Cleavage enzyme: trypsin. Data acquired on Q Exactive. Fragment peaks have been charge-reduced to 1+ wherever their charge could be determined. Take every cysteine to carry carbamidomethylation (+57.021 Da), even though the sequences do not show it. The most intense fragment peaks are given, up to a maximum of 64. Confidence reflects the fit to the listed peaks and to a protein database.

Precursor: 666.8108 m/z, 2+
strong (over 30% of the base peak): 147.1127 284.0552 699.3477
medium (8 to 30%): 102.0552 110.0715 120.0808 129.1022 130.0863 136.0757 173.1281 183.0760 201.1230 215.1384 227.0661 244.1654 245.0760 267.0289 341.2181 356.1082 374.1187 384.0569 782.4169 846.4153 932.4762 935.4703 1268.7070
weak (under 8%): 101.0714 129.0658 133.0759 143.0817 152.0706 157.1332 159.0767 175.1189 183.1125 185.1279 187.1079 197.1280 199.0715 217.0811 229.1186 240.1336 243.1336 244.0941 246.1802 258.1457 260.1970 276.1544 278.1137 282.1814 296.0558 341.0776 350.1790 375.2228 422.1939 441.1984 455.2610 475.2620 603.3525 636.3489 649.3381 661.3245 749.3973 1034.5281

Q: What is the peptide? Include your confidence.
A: EDEIFPM[Oxidation]NPPK [99%]

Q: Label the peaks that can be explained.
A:
ion	m/z
y1	147.11
y6	699.35
y1-18	129.10
y3	341.22
y7	846.42
immonium F	120.08
b3	374.12
b2-18	227.07
b2	245.08
y1-17	130.09
b3-18	356.11
a1	102.06
y7-64	782.42
y2	244.17
a2	217.08
y4	455.26
y6(2+)	350.18